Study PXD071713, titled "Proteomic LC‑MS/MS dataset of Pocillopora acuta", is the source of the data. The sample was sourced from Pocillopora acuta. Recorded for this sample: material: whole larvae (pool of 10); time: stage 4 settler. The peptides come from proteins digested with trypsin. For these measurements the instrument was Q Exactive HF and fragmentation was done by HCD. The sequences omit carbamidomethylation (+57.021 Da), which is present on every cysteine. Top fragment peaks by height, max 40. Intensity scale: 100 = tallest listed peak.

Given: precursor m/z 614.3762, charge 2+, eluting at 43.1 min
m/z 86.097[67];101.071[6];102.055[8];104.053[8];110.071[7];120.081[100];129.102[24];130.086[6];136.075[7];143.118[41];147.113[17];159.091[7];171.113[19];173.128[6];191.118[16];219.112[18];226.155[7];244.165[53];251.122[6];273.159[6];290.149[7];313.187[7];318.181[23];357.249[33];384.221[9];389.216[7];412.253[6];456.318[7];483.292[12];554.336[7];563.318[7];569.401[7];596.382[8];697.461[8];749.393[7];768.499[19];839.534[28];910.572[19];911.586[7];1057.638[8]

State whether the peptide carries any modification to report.
None to report.

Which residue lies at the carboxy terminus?
Residue: lysine (K).

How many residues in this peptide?
12 residues.

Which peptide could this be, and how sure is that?
GIFAAAQLVLPK (98%)

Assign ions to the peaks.
mz,ion
86.097,immonium L/I
101.071,immonium Q
120.081,immonium F
129.102,y1-H2O
130.086,y1-NH3
143.118,a2
147.113,y1
171.113,b2
191.118,internal FA-CO
219.112,internal FA
226.155,y2-H2O
244.165,y2
290.149,internal FAA
313.187,internal AQL
318.181,b3
357.249,y3
384.221,internal AAQL
389.216,b4
412.253,internal AQLV
456.318,y4
569.401,y5
697.461,y6
768.499,y7
839.534,y8
910.572,y9
1057.638,y10

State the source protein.
Hemicentin-1 (pdam_00003192, A0A3M6UB96, Pocillopora damicornis), residues 676 to 687; it is shared, with other genes numbering 2.